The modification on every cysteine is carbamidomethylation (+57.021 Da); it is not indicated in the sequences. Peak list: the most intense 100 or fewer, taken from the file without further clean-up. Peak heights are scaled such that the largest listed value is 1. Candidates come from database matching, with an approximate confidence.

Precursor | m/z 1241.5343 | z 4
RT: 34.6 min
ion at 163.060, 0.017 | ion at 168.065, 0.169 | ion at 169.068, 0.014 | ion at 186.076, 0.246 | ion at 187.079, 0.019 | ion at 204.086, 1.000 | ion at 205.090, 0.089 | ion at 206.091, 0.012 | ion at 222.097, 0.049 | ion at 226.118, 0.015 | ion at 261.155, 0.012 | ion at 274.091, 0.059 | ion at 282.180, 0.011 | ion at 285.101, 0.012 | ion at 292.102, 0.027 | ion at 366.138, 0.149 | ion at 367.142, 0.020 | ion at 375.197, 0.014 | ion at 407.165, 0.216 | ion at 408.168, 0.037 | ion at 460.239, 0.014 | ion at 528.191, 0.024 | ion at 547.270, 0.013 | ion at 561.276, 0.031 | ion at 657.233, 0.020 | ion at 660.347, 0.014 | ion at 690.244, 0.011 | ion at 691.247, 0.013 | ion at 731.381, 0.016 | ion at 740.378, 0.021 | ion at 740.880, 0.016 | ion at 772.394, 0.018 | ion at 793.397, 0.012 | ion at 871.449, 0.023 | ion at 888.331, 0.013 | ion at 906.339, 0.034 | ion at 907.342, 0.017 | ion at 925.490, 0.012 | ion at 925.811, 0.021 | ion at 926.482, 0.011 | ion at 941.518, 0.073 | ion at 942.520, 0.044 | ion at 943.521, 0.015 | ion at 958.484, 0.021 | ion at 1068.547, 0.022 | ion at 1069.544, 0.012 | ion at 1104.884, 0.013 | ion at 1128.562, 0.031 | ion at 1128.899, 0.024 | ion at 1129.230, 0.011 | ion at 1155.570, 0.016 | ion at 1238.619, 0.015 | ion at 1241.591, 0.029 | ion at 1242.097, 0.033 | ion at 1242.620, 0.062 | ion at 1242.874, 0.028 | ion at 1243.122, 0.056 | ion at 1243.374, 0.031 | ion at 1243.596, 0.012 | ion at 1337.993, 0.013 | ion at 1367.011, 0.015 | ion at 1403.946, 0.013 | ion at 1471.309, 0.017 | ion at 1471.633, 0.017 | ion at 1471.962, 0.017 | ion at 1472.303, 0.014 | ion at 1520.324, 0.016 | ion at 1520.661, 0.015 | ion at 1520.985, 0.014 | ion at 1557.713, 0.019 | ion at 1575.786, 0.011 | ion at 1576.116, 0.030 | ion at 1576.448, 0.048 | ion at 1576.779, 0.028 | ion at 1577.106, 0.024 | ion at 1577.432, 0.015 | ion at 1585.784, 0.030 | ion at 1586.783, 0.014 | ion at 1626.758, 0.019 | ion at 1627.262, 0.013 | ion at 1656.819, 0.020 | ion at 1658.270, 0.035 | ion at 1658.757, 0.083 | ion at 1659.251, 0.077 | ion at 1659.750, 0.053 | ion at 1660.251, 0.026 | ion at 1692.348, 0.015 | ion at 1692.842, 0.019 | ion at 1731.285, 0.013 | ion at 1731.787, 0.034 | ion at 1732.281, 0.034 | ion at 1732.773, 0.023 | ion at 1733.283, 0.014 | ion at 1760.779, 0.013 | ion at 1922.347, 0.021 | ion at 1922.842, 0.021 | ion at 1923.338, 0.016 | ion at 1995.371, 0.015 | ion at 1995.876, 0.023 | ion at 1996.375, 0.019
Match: no confident match

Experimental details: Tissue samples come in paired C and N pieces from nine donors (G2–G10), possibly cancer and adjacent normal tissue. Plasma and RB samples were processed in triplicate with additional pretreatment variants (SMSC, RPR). Proteins digested either in solution (ISD) or by protein aggregation capture (PAC); optional plasma pretreatments coded SMSC and RPR; LC-MS/MS proteomics. Enzymatic digestion was performed using trypsin. Fragmentation was carried out by HCD.